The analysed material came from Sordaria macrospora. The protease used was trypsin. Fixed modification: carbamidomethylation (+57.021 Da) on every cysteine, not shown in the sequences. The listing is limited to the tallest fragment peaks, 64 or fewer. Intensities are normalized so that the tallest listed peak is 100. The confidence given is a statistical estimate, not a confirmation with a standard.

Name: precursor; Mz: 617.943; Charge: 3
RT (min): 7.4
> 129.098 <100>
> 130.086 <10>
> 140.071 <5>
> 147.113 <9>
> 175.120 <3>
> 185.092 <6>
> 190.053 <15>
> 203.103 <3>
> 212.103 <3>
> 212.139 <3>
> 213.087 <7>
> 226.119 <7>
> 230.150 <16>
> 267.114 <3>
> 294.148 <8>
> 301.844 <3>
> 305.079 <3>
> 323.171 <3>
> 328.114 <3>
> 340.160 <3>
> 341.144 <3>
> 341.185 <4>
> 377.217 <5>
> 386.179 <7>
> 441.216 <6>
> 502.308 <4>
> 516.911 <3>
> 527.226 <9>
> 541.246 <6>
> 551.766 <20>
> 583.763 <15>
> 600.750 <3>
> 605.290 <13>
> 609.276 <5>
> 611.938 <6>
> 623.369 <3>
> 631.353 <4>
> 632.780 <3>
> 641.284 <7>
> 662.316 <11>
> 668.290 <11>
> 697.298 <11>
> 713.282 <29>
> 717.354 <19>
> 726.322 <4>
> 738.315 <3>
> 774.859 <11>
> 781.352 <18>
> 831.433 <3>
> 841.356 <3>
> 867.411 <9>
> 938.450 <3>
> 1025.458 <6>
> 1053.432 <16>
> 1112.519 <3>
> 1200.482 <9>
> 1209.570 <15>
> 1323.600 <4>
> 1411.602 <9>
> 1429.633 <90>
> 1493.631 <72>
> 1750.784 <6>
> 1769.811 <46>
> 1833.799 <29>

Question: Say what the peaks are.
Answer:
147.11: y1
294.15: y2
441.22: y3
781.35: y6
583.76: y9 2+
641.28: y10 2+
1493.63: y12
541.25: y13 3+
1411.60: b12
130.09: y1-NH3
230.15: y2-CH4SO
377.22: y3-CH4SO
717.35: y6-CH4SO
551.77: y9-CH4SO 2+
609.28: y10-CH4SO 2+
1429.63: y12-CH4SO
738.32: y12-H2O 2+
213.09: b2-H2O
341.19: b3-H2O
668.29: b6-H2O
527.23: b9-H2O 2+
632.78: b11-H2O 2+
697.30: b12-H2O 2+
203.10: a2
611.94: p-H2O 3+
328.11: PDD internal
341.14: PNE internal
386.18: DNR internal
713.28: PDDNRD internal

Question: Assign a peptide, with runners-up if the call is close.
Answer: ETKPDDNRDPNEFM[Oxidation]K
Confidence: 99%